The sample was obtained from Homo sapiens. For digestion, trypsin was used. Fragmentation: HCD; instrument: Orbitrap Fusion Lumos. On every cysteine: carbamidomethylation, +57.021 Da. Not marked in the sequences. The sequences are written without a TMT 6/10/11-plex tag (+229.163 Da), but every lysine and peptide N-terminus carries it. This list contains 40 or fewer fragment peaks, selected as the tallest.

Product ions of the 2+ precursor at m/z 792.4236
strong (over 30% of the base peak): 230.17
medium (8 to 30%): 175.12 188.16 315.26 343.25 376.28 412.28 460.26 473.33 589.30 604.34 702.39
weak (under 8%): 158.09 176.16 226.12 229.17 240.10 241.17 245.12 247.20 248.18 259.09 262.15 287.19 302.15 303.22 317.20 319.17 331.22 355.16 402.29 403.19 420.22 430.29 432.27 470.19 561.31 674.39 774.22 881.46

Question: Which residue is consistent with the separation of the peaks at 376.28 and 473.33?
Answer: The interval measures 97.05 and matches proline (P), residue mass 97.05.

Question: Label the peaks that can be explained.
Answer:
mz,ion
376.28,y1 +K
473.33,y2 +P
331.22,b1 +T
460.26,b2 +E
589.30,b3 +E
702.39,b4 +L
303.22,a1
432.27,a2
561.31,a3
674.39,a4
230.17,whole tag

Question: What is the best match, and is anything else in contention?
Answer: {"TEELIES[+79.9663]PK": "99%"}

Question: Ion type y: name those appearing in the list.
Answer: y1 and y2.

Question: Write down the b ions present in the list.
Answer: b1, b2, b3 and b4.